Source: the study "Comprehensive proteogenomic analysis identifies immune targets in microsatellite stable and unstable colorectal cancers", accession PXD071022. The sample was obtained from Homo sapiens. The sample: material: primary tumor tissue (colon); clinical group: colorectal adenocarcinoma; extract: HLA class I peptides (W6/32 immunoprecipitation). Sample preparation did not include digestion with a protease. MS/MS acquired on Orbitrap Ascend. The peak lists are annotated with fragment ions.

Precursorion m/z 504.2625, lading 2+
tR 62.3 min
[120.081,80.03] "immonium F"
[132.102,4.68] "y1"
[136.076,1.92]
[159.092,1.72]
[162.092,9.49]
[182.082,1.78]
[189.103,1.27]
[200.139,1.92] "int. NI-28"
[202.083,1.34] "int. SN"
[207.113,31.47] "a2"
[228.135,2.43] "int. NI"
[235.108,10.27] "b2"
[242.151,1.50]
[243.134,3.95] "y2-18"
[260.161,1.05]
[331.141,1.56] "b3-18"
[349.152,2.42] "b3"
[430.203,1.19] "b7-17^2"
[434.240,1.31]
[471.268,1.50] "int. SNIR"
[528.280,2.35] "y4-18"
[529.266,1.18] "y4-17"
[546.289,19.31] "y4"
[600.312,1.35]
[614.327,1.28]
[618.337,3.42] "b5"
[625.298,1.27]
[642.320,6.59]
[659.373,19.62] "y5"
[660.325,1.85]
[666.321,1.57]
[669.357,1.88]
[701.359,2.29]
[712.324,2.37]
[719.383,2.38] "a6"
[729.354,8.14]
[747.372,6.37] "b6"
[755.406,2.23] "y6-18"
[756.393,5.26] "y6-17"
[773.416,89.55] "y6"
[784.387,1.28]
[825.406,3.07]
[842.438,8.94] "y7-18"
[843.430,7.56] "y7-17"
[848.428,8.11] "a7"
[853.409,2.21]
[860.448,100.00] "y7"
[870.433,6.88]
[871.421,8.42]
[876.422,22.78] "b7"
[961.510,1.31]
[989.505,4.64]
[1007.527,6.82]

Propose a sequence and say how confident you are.
FSNIREEL (99%)